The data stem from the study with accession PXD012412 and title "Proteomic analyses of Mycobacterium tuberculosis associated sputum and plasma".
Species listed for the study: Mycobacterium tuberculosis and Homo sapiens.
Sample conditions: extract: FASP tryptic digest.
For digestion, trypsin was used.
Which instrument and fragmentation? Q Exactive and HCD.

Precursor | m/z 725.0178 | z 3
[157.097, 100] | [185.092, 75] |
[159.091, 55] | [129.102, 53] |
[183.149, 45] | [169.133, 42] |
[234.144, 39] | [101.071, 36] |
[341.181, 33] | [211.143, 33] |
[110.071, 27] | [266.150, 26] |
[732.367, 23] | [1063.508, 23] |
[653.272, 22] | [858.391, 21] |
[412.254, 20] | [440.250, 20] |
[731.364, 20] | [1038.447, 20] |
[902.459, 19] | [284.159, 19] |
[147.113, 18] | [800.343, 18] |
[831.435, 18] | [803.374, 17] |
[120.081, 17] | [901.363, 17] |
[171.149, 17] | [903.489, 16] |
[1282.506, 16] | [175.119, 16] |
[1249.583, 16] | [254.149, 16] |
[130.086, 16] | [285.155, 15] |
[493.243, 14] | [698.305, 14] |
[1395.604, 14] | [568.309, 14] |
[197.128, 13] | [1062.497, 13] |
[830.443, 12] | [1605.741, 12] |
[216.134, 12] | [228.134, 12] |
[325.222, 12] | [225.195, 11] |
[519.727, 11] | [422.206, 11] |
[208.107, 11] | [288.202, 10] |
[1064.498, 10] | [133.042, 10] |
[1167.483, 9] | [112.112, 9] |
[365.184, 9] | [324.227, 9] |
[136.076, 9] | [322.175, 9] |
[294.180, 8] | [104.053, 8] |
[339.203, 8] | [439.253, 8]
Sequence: SPVGVQPILN(+0.98)EHTFC(+57.02)AGMSK (near certain, 99%)
Mods: deamidation on N10 and carbamidomethylation on C15 | Elemental formula: C94H149N25O30S2 | Protein match: Haptoglobin (HP, P00738) | Position in protein: 326-345 | Neutral mass: 2172.032 Da
Assignments:
101.071  imm Q
104.053  imm M
110.071  imm H
120.081  imm F
129.102  y1-H2O
130.086  y1-NH3
133.042  imm C(cam)
147.113  y1
157.097  a2
169.133  int PV-CO
183.149  int PI-CO
185.092  b2
197.128  int PV
211.143  int PI
216.134  y2-H2O
228.134  int VQ
234.144  y2
254.149  int PVG
266.150  b3-H2O
284.159  b3
285.155  int GVQ
324.227  int PIL
339.203  int QPI
341.181  b4
365.184  y3
412.254  a5
422.206  y4
439.253  int PILN(+0.98)
440.250  b5
493.243  y5
519.727  y9^2
568.309  b6
653.272  y6
698.305  y12^2
800.343  y7
803.374  y14^2
858.391  y15-H2O^2
1038.447  y9
1167.483  y10
1282.506  y11
1395.604  y12
1605.741  y14